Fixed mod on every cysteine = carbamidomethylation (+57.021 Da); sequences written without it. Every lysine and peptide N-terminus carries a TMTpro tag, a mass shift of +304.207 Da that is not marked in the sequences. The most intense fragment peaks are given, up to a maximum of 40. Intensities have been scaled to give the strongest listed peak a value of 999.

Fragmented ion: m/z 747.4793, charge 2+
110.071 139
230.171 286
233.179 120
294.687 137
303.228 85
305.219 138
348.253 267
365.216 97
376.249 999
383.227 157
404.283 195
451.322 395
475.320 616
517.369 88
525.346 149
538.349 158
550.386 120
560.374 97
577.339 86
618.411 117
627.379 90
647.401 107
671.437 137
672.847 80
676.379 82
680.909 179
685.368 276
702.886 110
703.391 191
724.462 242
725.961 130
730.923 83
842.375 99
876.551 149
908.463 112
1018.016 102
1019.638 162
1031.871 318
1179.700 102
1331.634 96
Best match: AVPVVSVSK
Confidence: high
PTMs: only the fixed ones
Precursor mass error: -2.2 ppm
Matched intensity: 40%
Bond coverage: 5 of 8
Protein: Mast/stem cell growth factor receptor Kit (KIT, P10721)
Position in protein: 210-218
Species: Homo sapiens
Observed mass: 1492.944 Da
Labelled peaks: a1 348.25, b1 376.25, PVVS internal 383.23, y1 451.32, b2 475.32, y2 538.35, b4 671.44, y7 1019.64

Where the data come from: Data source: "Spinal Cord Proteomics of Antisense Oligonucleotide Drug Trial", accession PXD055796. Organism of origin: Homo sapiens. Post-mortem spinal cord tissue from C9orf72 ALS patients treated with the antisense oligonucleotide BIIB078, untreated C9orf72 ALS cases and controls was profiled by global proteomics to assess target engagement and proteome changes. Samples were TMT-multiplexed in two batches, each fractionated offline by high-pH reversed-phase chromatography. The sample: run type: fraction series; material: spinal cord tissue; extract: high-pH reversed-phase peptide fraction; fraction: 23. Protease used: trypsin. Run on Orbitrap Astral, fragmented with HCD.